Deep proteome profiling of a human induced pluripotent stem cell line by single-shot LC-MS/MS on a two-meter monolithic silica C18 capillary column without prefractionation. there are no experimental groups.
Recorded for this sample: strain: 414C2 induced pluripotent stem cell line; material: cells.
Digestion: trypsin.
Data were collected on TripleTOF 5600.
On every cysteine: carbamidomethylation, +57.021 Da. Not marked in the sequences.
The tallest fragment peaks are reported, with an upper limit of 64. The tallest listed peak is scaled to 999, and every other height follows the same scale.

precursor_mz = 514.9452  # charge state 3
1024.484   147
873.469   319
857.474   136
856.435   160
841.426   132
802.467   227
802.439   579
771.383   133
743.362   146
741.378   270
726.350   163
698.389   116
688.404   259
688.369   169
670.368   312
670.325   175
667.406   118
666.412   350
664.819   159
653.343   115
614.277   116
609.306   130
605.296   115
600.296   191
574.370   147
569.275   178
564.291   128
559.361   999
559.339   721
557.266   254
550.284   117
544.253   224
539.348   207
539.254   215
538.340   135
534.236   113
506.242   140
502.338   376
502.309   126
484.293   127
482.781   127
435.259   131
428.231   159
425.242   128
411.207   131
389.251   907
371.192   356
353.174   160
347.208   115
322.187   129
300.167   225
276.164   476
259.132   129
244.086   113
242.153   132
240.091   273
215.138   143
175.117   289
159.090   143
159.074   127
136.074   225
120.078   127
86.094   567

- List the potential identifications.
  EQLWLANEGLITR (very high, 99%)

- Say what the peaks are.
  y1 +R 175.117, y2 +T 276.164, y3 +I 389.251, y4 +L 502.338, y5 +G 559.361, y6 +E 688.404, y7 +N 802.439, y8 +A 873.469, b3 +EQL 371.192, b4 +W 557.266, b5 +L 670.368, y8-H2O(2+) 428.231, y12-H2O(2+) 698.389, b4-H2O 539.254, b9-NH3 1024.484, internal-IT 215.138, internal-LWLA 484.293, Imm-L/I 86.094, Imm-W 159.090

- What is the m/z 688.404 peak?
  For m/z 688.404, the assignment is y6: the last 6 residues (EGLITR), charge 1+.

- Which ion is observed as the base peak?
  m/z 559.361 is y5: the last 5 residues (GLITR), charge 1+.